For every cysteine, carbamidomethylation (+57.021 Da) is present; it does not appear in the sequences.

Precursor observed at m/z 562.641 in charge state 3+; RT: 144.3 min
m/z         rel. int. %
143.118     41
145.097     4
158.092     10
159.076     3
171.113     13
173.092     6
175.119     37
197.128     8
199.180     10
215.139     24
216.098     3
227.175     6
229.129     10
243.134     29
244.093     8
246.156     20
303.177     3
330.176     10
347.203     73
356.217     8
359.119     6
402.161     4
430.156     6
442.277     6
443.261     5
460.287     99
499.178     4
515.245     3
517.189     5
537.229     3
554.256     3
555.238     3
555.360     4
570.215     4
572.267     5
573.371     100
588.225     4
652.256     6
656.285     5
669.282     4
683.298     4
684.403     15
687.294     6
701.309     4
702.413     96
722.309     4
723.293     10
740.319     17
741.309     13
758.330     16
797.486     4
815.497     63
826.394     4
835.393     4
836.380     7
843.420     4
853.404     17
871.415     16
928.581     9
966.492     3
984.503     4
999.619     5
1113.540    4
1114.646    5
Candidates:
- GLGTNEDAILELLTAR (prob. 99%)
Molecular formula: C72H124N20O26
Theoretical neutral mass: 1684.8996 Da
Intensity explained: 92%
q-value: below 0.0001
From protein: Annexin (anxa5b, A0A8C4I3K7)
Position in protein: 30-45
What each peak is:
143.118: a2
145.097: TA-CO internal
158.092: y1-NH3
159.076: GT internal
171.113: b2
173.092: TA internal
175.119: y1
197.128: LT-H2O internal
199.180: IL-CO internal
215.139: LT internal
216.098: TN internal
227.175: IL internal
229.129: y2-NH3
243.134: LE internal
244.093: NE internal
246.156: y2
330.176: y3-NH3
347.203: y3
356.217: ILE internal
359.119: NED internal
402.161: GTNE internal
430.156: NEDA internal
442.277: y4-H2O
443.261: y4-NH3
460.287: y4
554.256: b6-H2O
555.238: b6-NH3
555.360: y5-H2O
572.267: b6
573.371: y5
669.282: b7-H2O
684.403: y6-H2O
687.294: b7
702.413: y6
740.319: b8-H2O
741.309: b8-NH3
758.330: b8
797.486: y7-H2O
815.497: y7
843.420: a9
853.404: b9-H2O
871.415: b9
928.581: y8
966.492: b10-H2O
984.503: b10
999.619: y9
1113.540: b11
1114.646: y10

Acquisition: The sample comes from Dicentrarchus labrax. Sample conditions: material: liver; time: 85 days of feeding. Proteolysis was carried out with trypsin. Acquired on Q Exactive.